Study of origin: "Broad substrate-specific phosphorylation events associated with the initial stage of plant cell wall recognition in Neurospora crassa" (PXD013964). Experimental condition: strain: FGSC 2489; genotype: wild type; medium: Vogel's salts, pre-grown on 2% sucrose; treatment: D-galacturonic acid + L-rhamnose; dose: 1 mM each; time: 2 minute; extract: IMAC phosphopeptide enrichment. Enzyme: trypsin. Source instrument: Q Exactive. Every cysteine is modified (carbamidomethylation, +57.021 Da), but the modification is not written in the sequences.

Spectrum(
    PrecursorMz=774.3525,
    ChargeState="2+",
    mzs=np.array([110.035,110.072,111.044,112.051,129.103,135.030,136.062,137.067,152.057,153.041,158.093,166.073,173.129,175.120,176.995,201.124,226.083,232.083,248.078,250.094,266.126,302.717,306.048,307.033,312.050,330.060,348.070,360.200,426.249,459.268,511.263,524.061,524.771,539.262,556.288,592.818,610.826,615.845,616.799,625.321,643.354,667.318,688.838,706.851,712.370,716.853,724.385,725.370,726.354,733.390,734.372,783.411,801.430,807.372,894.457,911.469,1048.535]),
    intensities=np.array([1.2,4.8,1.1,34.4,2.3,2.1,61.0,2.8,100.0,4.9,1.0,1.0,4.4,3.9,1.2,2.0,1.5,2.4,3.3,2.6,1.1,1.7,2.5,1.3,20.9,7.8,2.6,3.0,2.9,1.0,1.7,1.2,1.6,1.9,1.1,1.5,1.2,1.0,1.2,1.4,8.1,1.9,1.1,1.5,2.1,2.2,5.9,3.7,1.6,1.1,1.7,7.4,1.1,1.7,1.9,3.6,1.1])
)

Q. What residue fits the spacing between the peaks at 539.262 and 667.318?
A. Between the peaks lies a gap of 128.056, matching glutamine (Q), for which the residue mass is 128.059.

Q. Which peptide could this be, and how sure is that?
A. TVSNHQAS(ph)PSVGGAR [0.99]

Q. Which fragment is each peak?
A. 643.354 = y7 | 783.411 = y9-H3PO4 | 110.072 = imm(H) | 173.129 = a2 | 175.120 = y1 | 725.370 = parent-H3PO4²⁺ | 911.469 = y10-H3PO4 | 360.200 = y4 | 712.370 = y8-H3PO4 | 201.124 = b2 | 539.262 = b5 | 667.318 = b6 | 511.263 = a5 | 807.372 = b8-H3PO4 | 524.771 = y11-H3PO4²⁺ | 1048.535 = y11-H3PO4 | 158.093 = y1-NH3 | 459.268 = y5

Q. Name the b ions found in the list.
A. b2, b5 and b6.

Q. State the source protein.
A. Oxysterol binding protein 1 (NCU00579, V5IQK7), residues 74 to 88.

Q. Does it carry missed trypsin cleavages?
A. Count: 0.